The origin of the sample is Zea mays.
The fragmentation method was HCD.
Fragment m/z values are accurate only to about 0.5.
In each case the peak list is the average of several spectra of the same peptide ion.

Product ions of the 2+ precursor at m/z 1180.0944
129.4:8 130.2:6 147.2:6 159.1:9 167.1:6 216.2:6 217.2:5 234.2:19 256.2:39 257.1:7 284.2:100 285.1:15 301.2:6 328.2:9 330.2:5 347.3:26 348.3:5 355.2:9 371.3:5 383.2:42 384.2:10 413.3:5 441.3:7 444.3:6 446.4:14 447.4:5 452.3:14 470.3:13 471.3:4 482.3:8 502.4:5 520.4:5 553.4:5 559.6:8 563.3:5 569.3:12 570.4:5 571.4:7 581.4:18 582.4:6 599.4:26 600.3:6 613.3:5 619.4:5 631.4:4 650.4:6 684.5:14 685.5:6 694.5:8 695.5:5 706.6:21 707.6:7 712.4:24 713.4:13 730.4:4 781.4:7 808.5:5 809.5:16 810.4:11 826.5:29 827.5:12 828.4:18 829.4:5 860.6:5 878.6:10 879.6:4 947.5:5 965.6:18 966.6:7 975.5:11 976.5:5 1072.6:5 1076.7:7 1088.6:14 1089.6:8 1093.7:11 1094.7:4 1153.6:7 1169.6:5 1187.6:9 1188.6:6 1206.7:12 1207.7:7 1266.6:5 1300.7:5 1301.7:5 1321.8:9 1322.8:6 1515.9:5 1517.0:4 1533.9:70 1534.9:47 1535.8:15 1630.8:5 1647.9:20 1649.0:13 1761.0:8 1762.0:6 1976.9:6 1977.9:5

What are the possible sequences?
PWVSELNPDDIQSGDFLVLSK (confidence 99%)

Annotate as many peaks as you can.
y1 at 147.2, imm W at 159.1, y2-H2O at 216.2, y2 at 234.2, a2 at 256.2, b2 at 284.2, y3-NH3 at 330.2, y3 at 347.3, a3 at 355.2, b3 at 383.2, b3+i at 384.2, y4 at 446.4, y4+i at 447.4, b4-H2O at 452.3, b4 at 470.3, b4+i at 471.3, y5 at 559.6, a5 at 571.4, b5-H2O at 581.4, b5 at 599.4, b5+i at 600.3, a6 at 684.5, b6-H2O at 694.5, y6 at 706.6, y6+i at 707.6, b6 at 712.4, b6+i at 713.4, b7-H2O at 808.5, b7-NH3 at 809.5, b7 at 826.5, b7+i at 827.5, y8-H2O at 860.6, y8 at 878.6, y8+i at 879.6, y9-H2O at 947.5, y9 at 965.6, y9+i at 966.6, y10-NH3 at 1076.7, y10 at 1093.7, y10+i at 1094.7, b10 at 1153.6, y11 at 1206.7, y11+i at 1207.7, b11 at 1266.6, y12 at 1321.8, y12+i at 1322.8, y14-H2O at 1515.9, y14-H2O+i at 1517.0, y14 at 1533.9, y14+i at 1534.9, y15-NH3 at 1630.8, y15 at 1647.9, y15+i at 1649.0, y16 at 1761.0, y16+i at 1762.0

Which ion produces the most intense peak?
The peak at m/z 284.2 is assigned to b2, which represents the first 2 residues (PW), charge 1+.

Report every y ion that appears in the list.
y1, y2, y3, y4, y5, y6, y8, y9, y10, y11, y12, y14, y15 and y16.

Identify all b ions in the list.
b2, b3, b4, b5, b6, b7, b10 and b11.

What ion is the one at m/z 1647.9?
The ion observed at m/z 1647.9 is y15. It represents the last 15 residues (NPDDIQSGDFLVLSK), charge 1+.